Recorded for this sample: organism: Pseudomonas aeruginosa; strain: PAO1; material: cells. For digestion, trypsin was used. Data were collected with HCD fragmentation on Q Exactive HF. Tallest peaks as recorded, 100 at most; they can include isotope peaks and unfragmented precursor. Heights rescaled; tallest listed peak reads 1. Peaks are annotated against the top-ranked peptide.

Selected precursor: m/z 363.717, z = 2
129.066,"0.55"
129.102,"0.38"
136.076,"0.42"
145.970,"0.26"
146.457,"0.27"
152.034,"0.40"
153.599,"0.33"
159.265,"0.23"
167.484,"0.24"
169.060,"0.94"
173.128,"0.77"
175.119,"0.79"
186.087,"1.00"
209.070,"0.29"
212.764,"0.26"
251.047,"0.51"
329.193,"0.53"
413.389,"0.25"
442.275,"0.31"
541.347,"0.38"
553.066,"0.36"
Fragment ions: 175.119 = y1, 329.193 = y3, 442.275 = y4, 541.347 = y5, 186.087 = b2, 169.060 = b2-NH3
Proposed peptides:
#1 GQVLGPR	very high
Molecular formula: C31H55N11O9; Bond coverage: 4 of 6; Precursor neutral mass: 725.419 Da; Termini: one end was not made by the enzyme; Stretches of unproven order: G1-Q2, G5-P6